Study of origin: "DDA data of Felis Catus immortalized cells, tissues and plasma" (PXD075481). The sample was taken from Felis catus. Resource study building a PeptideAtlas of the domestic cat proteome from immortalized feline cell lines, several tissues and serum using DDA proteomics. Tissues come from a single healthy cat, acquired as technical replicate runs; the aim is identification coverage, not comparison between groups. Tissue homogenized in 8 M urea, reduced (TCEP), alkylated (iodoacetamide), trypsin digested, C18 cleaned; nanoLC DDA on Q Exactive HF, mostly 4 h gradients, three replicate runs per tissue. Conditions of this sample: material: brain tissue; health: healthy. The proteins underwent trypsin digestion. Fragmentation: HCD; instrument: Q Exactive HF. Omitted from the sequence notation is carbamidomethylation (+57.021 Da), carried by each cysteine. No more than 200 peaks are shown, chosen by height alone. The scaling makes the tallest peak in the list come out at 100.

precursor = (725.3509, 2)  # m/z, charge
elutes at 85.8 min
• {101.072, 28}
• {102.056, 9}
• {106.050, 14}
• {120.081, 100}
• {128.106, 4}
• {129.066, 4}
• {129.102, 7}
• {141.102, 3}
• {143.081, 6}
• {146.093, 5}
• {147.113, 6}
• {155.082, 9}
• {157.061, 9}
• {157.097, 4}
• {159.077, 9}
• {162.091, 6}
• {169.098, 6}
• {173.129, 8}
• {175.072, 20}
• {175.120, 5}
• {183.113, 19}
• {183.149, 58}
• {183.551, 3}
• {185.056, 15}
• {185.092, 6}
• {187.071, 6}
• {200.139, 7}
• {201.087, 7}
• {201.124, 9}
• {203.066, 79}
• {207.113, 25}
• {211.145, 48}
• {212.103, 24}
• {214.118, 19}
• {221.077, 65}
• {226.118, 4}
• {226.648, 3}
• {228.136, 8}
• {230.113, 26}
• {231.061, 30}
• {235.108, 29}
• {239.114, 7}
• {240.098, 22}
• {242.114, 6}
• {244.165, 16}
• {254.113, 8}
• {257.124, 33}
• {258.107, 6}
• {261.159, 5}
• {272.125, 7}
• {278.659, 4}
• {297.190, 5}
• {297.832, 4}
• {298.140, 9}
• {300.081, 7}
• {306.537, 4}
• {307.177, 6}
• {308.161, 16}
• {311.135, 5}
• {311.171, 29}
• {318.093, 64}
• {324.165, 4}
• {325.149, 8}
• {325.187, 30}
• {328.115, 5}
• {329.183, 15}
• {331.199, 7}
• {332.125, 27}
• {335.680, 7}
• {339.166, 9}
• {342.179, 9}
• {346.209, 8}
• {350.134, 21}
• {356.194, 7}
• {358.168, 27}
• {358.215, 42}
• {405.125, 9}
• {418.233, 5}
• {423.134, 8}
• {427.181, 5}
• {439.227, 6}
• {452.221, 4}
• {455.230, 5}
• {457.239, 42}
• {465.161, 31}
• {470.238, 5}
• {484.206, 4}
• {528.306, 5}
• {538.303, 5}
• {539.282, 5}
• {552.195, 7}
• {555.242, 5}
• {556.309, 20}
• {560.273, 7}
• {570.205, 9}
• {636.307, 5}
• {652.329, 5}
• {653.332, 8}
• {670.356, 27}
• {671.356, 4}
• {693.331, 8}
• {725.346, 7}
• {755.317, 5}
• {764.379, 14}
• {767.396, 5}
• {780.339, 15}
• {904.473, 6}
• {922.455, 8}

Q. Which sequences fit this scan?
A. VTQQVNPIFSDDS (0.99)

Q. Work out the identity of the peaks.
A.
106.05  y1
221.08  y2
423.13  y4
570.21  y5
780.34  y7
201.12  b2
329.18  b3
457.24  b4
556.31  b5
670.36  b6
767.40  b7
203.07  y2-H2O
318.09  y3-H2O
405.13  y4-H2O
552.20  y5-H2O
183.11  b2-H2O
311.17  b3-H2O
439.23  b4-H2O
538.30  b5-H2O
539.28  b5-NH3
653.33  b6-NH3
173.13  a2
725.35  prec^2+
325.19  internal NPI
332.13  internal FSD-H2O
342.18  internal QVN
350.13  internal FSD
356.19  internal QQV
358.22  internal PIF
465.16  internal FSDD
470.24  internal QQVN
560.27  internal PIFSD
101.07  imm. Q
120.08  imm. F
671.36  b6 13C

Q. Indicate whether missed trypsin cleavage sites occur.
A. There are none.

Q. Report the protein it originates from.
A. GMP reductase (GMPR2, A0ABI8A1I7), residues 308 to 320.